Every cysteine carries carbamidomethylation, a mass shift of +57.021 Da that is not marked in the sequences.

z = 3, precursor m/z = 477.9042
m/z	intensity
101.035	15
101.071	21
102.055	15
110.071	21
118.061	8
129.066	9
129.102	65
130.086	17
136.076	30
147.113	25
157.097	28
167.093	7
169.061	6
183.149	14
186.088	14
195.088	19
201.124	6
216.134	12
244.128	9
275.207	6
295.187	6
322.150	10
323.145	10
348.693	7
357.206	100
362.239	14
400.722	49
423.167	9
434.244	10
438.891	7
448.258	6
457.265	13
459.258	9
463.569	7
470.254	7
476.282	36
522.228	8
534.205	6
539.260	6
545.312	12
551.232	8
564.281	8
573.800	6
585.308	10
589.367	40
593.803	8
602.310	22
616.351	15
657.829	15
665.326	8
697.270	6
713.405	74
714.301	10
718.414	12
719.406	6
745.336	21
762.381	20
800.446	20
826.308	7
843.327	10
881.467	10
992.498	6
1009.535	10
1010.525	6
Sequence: [+43.0058]-GQGHQYELNSKK
P(correct): 0.99
Mods: carbamylation on the N-terminus
Formula: C60H94N20O21
Calculated mass: 1430.6902 Da
Error: +0.4 ppm
Explained intensity: 46%
From protein: E3 SUMO-protein ligase CBX4 (CBX4, O00257)
Residues: 115-126
Observed mass: 1430.691 Da
Labelled peaks: 101.035 b1, 101.071 imm(Q), 102.055 imm(E), 110.071 imm(H), 129.102 y1-H2O, 130.086 y1-NH3, 136.076 imm(Y), 147.113 y1, 275.207 y2, 295.187 y5^2+, 323.145 internal-QGH, 362.239 y3, 423.167 b4, 459.258 y4-NH3, 476.282 y4, 534.205 b5-NH3, 551.232 b5, 573.800 y9^2+, 589.367 y5, 593.803 y10-NH3^2+, 602.310 y10^2+, 657.829 y11-NH3^2+, 697.270 b6-NH3, 714.301 b6, 718.414 y6, 826.308 b7-NH3, 843.327 b7, 881.467 y7, 992.498 y8-NH3, 1009.535 y8

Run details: The sample was prepared from Homo sapiens. Sample conditions: strain: U2OS; treatment: hydroxyurea; time: 2 h; extract: His10-SUMO-2 conjugate purification (denaturing). The peptides come from proteins digested with trypsin. Fragment ions were generated by HCD.